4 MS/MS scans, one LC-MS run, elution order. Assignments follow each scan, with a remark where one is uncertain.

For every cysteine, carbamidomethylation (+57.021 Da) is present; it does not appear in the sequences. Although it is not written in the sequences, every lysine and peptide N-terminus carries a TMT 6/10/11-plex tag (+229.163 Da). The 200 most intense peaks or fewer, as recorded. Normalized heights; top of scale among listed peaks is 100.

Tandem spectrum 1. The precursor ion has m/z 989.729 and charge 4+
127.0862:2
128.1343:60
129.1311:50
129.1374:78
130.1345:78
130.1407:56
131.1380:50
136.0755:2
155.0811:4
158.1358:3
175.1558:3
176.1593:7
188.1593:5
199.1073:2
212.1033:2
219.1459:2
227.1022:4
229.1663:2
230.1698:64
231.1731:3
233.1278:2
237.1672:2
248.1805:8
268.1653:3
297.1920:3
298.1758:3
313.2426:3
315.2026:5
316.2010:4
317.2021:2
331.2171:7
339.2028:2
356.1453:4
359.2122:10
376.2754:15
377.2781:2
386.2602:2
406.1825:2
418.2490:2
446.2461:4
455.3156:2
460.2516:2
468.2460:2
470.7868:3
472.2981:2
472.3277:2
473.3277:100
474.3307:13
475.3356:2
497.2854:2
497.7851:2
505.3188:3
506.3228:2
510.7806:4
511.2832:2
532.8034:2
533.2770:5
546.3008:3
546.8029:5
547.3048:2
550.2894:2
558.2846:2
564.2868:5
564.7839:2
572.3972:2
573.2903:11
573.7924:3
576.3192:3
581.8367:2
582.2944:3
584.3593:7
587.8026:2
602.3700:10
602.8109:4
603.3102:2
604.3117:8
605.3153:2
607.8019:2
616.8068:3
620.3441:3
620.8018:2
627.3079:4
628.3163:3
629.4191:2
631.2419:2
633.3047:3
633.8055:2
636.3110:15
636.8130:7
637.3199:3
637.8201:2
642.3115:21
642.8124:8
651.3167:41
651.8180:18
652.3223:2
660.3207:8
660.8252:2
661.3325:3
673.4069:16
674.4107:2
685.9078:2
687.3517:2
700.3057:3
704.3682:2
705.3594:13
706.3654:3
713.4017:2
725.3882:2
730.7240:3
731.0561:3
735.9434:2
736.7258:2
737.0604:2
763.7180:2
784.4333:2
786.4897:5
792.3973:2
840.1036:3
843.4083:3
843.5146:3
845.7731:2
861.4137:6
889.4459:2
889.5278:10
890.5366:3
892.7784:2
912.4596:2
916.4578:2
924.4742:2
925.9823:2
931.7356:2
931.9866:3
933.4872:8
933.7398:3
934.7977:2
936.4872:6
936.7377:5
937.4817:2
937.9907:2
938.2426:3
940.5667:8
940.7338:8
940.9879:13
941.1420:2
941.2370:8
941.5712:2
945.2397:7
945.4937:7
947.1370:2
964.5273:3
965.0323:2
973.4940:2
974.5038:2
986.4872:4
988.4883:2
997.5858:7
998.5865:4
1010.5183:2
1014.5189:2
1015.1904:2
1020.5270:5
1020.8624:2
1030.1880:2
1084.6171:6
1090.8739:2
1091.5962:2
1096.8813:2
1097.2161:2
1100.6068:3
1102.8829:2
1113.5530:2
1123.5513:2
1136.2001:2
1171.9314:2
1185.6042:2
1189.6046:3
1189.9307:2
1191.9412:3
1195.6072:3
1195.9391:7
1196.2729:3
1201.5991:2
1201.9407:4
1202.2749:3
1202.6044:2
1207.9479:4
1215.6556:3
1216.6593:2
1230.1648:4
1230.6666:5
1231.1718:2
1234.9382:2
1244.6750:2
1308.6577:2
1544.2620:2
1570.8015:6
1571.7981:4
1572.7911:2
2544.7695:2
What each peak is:
ion	m/z
y1	376.2754
y2	473.3277
y2^2	237.1672
y3	602.3700
y4	673.4069
y5	786.4897
y6	843.5146
y7	940.5667
y7^2	470.7868
y8	997.5858
y9	1084.6171
y10	1215.6556
y13	1570.8015
y14^2	964.5273
y19^2	1230.1648
b1	359.2122
b2	446.2461
b3	533.2770
b4	604.3117
b5	705.3594
b6	792.3973
y2-H2O	455.3156
y3-H2O	584.3593
y17-NH3^2	1091.5962
b5-H2O	687.3517
b7-H3PO4	861.4137
b9-H3PO4^2	573.2903
b10-H3PO4^2	616.8068
b11-H3PO4^2	700.3057
a1	331.2171
a2	418.2490
a4	576.3192
int GP-CO	127.0862
int GP	155.0811
int PE-CO	199.1073
int GPG	212.1033
int PE	227.1022
int PGL	268.1653
int PGLA	339.2028
int PEE	356.1453
int PGLAE	468.2460
int TLK	572.3972
int GTLK	629.4191
int PEEMSG	631.2419
int KPEE	713.4017
int PYGTLK	889.5278
immonium Y	136.0755
whole tag	230.1698
reporter	128.1343
reporter	129.1311
reporter	129.1374
reporter	130.1345
reporter	130.1407
reporter	131.1380
whole tag+i	231.1731
y1+i	377.2781
y2+i	474.3307
y2+2i	475.3356
b9-H3PO4^2+i	573.7924
b4+i	605.3153
y4+i	674.4107
b5+i	706.3654
int PYGTLK+i	890.5366
y14^2+i	965.0323
y8+i	998.5865
y10+i	1216.6593
y19^2+i	1230.6666
y19^2+2i	1231.1718
y13+i	1571.7981
y13+2i	1572.7911
Sequence: ESSATSS(ph)QRSS(ph)PYGTLKPEEMSGPGLAEPK, weak, 60% or ESSATSSQRS(ph)S(ph)PYGTLKPEEMSGPGLAEPK, very weak, 20% or ESSATS(ph)SQRSS(ph)PYGTLKPEEMSGPGLAEPK, very weak, 5%
The peaks do not settle the modification site.

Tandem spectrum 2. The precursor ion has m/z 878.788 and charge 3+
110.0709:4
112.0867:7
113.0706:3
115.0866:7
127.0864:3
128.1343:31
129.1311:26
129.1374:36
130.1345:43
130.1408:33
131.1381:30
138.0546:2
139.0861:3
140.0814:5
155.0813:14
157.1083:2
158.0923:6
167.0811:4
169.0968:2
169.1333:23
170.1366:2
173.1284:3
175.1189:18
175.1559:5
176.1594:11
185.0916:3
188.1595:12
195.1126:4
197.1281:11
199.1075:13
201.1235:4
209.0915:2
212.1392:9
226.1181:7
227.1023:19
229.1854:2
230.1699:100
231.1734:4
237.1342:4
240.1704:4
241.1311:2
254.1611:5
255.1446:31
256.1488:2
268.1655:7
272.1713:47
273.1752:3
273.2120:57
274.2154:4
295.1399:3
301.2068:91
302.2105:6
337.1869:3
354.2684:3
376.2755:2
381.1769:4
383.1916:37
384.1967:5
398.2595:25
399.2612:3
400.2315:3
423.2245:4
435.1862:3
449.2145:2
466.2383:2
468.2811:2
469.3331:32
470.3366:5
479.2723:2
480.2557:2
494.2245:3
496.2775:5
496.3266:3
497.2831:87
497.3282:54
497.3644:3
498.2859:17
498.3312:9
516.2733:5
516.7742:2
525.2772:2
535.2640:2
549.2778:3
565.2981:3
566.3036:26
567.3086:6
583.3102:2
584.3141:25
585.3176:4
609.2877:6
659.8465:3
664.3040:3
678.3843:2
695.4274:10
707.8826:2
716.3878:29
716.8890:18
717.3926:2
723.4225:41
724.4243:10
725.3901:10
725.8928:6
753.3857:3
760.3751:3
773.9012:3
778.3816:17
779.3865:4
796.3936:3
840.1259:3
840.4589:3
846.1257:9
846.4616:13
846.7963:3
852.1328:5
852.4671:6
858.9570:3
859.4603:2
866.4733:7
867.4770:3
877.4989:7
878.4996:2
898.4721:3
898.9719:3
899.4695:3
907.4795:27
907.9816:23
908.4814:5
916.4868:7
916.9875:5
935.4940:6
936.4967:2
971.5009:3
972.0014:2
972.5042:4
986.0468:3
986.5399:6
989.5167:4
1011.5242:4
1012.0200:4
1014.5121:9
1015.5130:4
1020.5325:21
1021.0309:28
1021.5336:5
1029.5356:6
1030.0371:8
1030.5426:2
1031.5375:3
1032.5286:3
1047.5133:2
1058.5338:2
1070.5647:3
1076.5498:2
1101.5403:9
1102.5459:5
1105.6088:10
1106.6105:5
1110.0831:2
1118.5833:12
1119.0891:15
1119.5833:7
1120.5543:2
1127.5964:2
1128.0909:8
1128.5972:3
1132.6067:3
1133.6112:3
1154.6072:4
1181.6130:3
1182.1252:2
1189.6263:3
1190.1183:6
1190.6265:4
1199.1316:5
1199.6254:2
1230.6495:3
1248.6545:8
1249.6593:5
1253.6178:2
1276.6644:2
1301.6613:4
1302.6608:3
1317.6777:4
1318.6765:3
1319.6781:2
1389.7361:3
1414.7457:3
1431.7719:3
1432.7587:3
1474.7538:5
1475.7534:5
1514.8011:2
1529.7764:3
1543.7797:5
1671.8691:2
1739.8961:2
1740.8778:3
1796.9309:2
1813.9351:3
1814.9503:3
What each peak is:
ion	m/z
y1	175.1189
y2	272.1713
y3	400.2315
y4	497.2831
b1	301.2068
b2	398.2595
b3	497.3282
b5	723.4225
b9	1105.6088
b17^2	986.0468
y1-H2O	157.1083
y1-NH3	158.0923
y2-H2O	254.1611
y2-NH3	255.1446
y4-H2O	479.2723
y4-NH3	480.2557
y5-H3PO4	566.3036
y7-H3PO4	778.3816
y9-H3PO4	1031.5375
y9-H3PO4^2	516.2733
y12-H3PO4^2	659.8465
y13-H3PO4	1431.7719
y13-H3PO4^2	716.3878
y14-H3PO4^2	773.9012
y16-H3PO4^2	858.9570
y17-H3PO4^2	907.4795
a1	273.2120
a3	469.3331
a5	695.4274
p-H3PO4^3	846.1257
p^2	1317.6777
int PG-CO	127.0864
int PG	155.0813
int SP-H2O	167.0811
int PV-CO	169.1333
int LS-CO	173.1284
int SP	185.0916
int PV	197.1281
int PE-CO	199.1075
int LS	201.1235
int PE-H2O	209.0915
int PQ	226.1181
int PE	227.1023
int PGL	268.1655
int PEPG	381.1769
int PGLD	383.1916
int PVPE	423.2245
int PRPD	466.2383
int PGLDL	496.2775
int PGLDLS	583.3102
int PEPGLD	609.2877
immonium R-NH3	112.0867
whole tag	230.1699
reporter	128.1343
reporter	129.1311
reporter	129.1374
reporter	130.1345
reporter	130.1408
reporter	131.1381
int PV-CO+i	170.1366
whole tag+i	231.1734
y2-NH3+i	256.1488
y2+i	273.1752
a1+i	274.2154
b1+i	302.2105
int PGLD+i	384.1967
b2+i	399.2612
a3+i	470.3366
y4+i	498.2859
b3+i	498.3312
y9-H3PO4^2+i	516.7742
y5-H3PO4+i	567.3086
y13-H3PO4^2+i	716.8890
y13-H3PO4^2+2i	717.3926
b5+i	724.4243
y7-H3PO4+i	779.3865
p-H3PO4^3+i	846.4616
p-H3PO4^3+2i	846.7963
y16-H3PO4^2+i	859.4603
y17-H3PO4^2+i	907.9816
y17-H3PO4^2+2i	908.4814
b9+i	1106.6105
Sequence: APVPEPGLDLSLSPRPDS(ph)PQPR, strong, 90% or APVPEPGLDLSLS(ph)PRPDSPQPR, very weak, 5%
The peaks do not settle the modification site.

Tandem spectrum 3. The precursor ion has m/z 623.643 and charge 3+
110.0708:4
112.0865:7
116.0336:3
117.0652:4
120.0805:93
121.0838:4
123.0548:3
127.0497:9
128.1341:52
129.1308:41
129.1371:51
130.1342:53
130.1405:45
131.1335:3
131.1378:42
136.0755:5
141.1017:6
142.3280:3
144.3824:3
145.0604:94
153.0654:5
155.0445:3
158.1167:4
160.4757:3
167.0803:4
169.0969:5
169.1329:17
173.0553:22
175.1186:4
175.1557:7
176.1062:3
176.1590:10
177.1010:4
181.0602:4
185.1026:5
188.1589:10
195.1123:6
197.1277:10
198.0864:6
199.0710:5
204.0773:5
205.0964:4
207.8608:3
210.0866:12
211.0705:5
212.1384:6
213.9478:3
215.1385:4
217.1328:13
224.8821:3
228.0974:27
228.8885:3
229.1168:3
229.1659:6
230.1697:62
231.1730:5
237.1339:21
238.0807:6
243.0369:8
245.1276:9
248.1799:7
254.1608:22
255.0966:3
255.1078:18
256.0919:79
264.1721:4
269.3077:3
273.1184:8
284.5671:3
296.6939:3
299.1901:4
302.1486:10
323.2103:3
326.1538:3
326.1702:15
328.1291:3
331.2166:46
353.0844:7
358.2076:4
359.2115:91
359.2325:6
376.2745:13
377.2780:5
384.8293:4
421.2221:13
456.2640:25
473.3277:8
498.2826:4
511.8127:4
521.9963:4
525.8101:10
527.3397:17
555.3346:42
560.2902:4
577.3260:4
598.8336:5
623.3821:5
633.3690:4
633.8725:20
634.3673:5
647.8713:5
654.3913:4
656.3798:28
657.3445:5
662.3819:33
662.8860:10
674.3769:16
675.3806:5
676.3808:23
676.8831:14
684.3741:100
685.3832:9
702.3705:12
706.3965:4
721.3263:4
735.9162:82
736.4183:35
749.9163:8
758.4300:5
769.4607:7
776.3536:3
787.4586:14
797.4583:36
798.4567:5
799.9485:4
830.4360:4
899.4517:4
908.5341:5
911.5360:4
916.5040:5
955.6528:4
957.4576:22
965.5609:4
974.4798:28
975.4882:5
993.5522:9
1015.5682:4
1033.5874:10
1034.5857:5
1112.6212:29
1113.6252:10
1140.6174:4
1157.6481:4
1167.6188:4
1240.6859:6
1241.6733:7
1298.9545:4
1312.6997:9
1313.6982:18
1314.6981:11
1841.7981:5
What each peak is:
ion	m/z
y2	243.0369
b1	359.2115
b2	456.2640
b3	555.3346
b4	684.3741
b5	797.4583
b7^2	525.8101
b9^2	647.8713
b10^2	676.3808
b11^2	749.9163
y2-H3PO4	145.0604
y3-H3PO4	273.1184
y3-H2O	353.0844
y7-H3PO4	721.3263
y9-H3PO4	974.4798
b7-NH3	1033.5874
a1	331.2166
a3	527.3397
a4	656.3798
a5	769.4607
int PV-CO	169.1329
int FG-CO	177.1010
int PV	197.1277
int FG	205.0964
int PF-CO	217.1328
int VE	229.1168
int PF	245.1276
int PR	254.1608
int PFG	302.1486
int PVE	326.1702
int PRPF	498.2826
int PRPFGF	702.3705
immonium R-NH3	112.0865
immonium F	120.0805
whole tag	230.1697
reporter	128.1341
reporter	129.1308
reporter	129.1371
reporter	130.1342
reporter	130.1405
reporter	131.1335
reporter	131.1378
immonium F+i	121.0838
whole tag+i	231.1730
b10^2+i	676.8831
b4+i	685.3832
b5+i	798.4567
y9-H3PO4+i	975.4882
b7-NH3+i	1034.5857
Sequence: EPVEIPRPFGFQS(ph)G, very strong, 99%

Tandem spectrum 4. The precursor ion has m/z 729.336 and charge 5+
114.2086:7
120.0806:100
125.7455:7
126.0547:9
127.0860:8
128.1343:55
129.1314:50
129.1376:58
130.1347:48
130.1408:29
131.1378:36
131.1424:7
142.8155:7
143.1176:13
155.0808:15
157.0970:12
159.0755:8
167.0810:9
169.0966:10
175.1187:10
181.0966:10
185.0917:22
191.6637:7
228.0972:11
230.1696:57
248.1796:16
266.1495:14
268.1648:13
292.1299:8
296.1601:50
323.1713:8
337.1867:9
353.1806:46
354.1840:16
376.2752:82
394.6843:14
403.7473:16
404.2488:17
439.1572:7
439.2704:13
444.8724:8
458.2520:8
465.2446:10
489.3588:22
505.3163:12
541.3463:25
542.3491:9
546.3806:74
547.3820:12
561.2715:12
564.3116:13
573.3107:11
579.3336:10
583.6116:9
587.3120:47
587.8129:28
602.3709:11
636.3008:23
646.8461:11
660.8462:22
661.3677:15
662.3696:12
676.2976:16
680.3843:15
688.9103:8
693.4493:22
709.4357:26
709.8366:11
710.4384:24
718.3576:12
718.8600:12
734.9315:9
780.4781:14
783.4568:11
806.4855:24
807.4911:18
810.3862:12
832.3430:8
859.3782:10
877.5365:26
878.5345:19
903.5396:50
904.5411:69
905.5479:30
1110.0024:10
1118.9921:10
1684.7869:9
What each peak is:
ion	m/z
y1	376.2752
y2	489.3588
y3	546.3806
y4	693.4493
y5	780.4781
y6	877.5365
y6^2	439.2704
b3	561.2715
b4	676.2976
b7^2	636.3008
b8^2	709.8366
b7-H3PO4^2	587.3120
b8-H3PO4^2	660.8462
b9-H3PO4^2	718.3576
b11-NH3^2	859.3782
int SFG	292.1299
immonium F	120.0806
whole tag	230.1696
reporter	128.1343
reporter	129.1314
reporter	129.1376
reporter	130.1347
reporter	130.1408
reporter	131.1378
reporter	131.1424
y3+i	547.3820
b7-H3PO4^2+i	587.8129
b9-H3PO4^2+i	718.8600
y6+i	878.5345
Sequence: SEDDS(ph)AKFDSNEEDSASVFS(ph)PSFGLK, weak, 40% or SEDDS(ph)AKFDSNEEDS(ph)ASVFSPSFGLK, very weak, 15% or SEDDS(ph)AKFDSNEEDSAS(ph)VFSPSFGLK, very weak, 15% or SEDDS(ph)AKFDS(ph)NEEDSASVFSPSFGLK, very weak, 15%
The peaks do not settle the modification site.

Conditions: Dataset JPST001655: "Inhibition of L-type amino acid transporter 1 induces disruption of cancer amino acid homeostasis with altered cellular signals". The sample was obtained from Homo sapiens. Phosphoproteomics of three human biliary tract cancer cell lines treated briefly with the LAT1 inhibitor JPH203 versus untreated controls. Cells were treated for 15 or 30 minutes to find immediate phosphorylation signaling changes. Experimental condition: material: biliary tract cancer cells; strain: KKU-213; time: 30 min; extract: Fe(III)-IMAC phosphopeptide enrichment. Proteins were digested with trypsin. Mass spectrometer used: Q Exactive.